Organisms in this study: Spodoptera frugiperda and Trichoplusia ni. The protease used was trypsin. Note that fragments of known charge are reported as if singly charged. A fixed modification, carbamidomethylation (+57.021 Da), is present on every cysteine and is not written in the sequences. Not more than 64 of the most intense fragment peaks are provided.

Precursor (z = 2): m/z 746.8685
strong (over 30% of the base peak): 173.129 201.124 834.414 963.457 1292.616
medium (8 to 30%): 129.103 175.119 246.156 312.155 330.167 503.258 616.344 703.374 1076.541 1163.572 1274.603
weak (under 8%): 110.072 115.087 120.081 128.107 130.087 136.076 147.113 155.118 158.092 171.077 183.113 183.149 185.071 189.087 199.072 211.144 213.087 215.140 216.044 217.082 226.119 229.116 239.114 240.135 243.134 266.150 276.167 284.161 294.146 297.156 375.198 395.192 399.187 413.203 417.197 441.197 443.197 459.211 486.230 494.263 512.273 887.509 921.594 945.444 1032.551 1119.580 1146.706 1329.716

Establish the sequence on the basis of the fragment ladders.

The 2+ precursor ion, m/z 746.8685, has neutral mass 1491.722 Da.

Beginning at water plus a proton (19.018), read the y ions from the C-terminus:
y1 175.119: +156.101 = R
y2 246.156: +71.037 = A
y3 375.198: +129.042 = E
y4 503.258: +128.060 = Q
y5 616.344: +113.086 = L/I
y6 703.374: +87.030 = S
y7 834.414: +131.040 = M
y8 963.457: +129.043 = E
y9 1076.541: +113.084 = L/I
y10 1163.572: +87.031 = S
y11 1292.616: +129.044 = E
The last y ion falls 200.11 short of MH+, which corresponds to a gap (could be L/I + S, or T + V, in either order)

b series, reading in from the N-terminus, initial value a proton (1.007):
b2 201.124: +200.117 = a gap (could be L/I + S, or T + V, in either order)
b3 330.167: +129.043 = E
b4 417.197: +87.030 = S

Sequence with mass gaps: [200.117 Da]ESLEMSLQEAR. I and L are not distinguished.

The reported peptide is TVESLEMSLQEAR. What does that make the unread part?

200.117 Da is TV, whose residues add up to 200.116.
Total: 1491.724 Da calculated, 1491.722 Da from the precursor.

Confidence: firm
Fragment annotation: y_1 +R = 175.119, y_2 +A = 246.156, y_3 +E = 375.198, y_4 +Q = 503.258, y_5 +L = 616.344, y_6 +S = 703.374, y_7 +M = 834.414, y_8 +E = 963.457, y_9 +L = 1076.541, y_10 +S = 1163.572, y_11 +E = 1292.616, b_2 +TV = 201.124, b_3 +E = 330.167, b_4 +S = 417.197, y_1-NH3 = 158.092, y_4-NH3 = 486.230, y_8-H2O = 945.444, y_11-H2O = 1274.603, b_2-H2O = 183.113, b_3-H2O = 312.155, b_4-H2O = 399.187, b_5-H2O = 512.273, a_2 = 173.129, int ES-CO = 189.087, int ES-H2O = 199.072, int LE-CO = 215.140, int ES = 217.082, int LE = 243.134, int ESLE = 459.211